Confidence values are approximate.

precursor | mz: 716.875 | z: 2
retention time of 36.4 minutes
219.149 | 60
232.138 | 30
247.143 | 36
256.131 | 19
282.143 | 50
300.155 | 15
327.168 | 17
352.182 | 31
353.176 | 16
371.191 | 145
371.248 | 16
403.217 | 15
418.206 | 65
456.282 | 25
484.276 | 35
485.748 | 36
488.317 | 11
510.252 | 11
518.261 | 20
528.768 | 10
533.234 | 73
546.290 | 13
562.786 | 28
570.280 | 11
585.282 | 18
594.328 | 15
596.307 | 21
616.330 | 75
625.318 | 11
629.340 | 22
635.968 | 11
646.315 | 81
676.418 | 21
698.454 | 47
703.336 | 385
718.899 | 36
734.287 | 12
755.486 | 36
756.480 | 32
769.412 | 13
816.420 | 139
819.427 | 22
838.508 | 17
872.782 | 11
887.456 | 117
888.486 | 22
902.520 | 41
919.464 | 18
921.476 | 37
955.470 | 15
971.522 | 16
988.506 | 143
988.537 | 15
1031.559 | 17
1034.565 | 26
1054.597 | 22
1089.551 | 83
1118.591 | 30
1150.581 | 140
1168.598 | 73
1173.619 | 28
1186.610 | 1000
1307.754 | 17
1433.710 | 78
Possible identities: {"FVPTTAIGLDADGR": 0.99}
Modified residues: none; Intensity explained: 69%; Cleavages seen: 10 of 13; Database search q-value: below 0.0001; Protein match: Glutathionylspermidine synthase family (CCNA_02446, A0A0H3CAN6); Taxon: Caulobacter vibrioides; Measured neutral mass: 1431.735 Da; Residues whose order the peaks leave open: F1-V2, A11-D12, G13-R14
Peak identities:
232.138: y2 +GR
418.206: y4 +AD
533.234: y5 +D
646.315: y6 +L
703.336: y7 +G
816.420: y8 +I
887.456: y9 +A
988.506: y10 +T
1089.551: y11 +T
1186.610: y12 +P
247.143: b2 +FV
546.290: b5 +PTT
485.748: y10-H2O 2+
1168.598: y12-H2O
769.412: b8-H2O
219.149: a2
282.143: int(PTT-H2O)
300.155: int(PTT)
371.191: int(PTTA)
484.276: int(PTTAI)

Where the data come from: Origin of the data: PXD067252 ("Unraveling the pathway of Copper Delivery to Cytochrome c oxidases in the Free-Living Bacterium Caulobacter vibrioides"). Source organism: Caulobacter vibrioides NA1000. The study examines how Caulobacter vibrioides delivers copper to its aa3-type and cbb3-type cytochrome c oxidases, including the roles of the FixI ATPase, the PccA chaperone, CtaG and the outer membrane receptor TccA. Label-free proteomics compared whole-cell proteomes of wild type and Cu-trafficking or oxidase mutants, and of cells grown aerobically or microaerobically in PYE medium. The proteins underwent trypsin digestion. The mass spectrometer was timsTOF Pro.